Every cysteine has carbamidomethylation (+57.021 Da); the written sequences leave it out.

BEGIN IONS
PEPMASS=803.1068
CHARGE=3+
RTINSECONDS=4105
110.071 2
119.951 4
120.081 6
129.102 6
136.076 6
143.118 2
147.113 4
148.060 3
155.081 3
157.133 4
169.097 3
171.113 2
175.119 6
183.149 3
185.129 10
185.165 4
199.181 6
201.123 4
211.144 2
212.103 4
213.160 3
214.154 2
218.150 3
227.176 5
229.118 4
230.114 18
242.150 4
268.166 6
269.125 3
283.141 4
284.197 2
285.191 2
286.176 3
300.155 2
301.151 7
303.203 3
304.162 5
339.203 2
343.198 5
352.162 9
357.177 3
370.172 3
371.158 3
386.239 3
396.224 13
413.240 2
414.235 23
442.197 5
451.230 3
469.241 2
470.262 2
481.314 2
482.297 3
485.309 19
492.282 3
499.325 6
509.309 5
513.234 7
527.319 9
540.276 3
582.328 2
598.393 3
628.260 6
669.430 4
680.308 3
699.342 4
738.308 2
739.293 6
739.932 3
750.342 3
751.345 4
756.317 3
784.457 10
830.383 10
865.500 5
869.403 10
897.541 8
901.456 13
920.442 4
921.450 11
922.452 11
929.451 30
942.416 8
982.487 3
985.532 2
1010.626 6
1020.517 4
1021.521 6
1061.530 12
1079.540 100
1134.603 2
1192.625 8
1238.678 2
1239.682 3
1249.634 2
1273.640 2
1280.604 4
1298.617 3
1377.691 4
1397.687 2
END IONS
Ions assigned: 147.113 y1; 218.150 y2; 485.309 y5; 598.393 y6; 669.430 y7; 784.457 y8; 897.541 y9; 1010.626 y10; 739.932 y16++; 699.342 b7; 830.383 b8; 929.451 b9; 1298.617 b14; 1397.687 b15; 129.102 y1-H2O; 201.123 y2-NH3; 1280.604 b14-H2O; 901.456 a9
Call: RAGVEEGMVPGGGTVLIDAIPAVAK [99%]
PTMs: none
Elemental formula: C105H179N29O33S
Monoisotopic mass: 2406.2941 Da
Mass error: +1.9 ppm
Explained intensity: 21%
Bonds covered: 12 of 24
Peptide ends: one end was not made by the enzyme
Order taken from the database: R1-G7, P10-T14, P21-V23

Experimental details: The digestion used trypsin. For these measurements the instrument was Orbitrap Exploris 480 and fragmentation was done by HCD.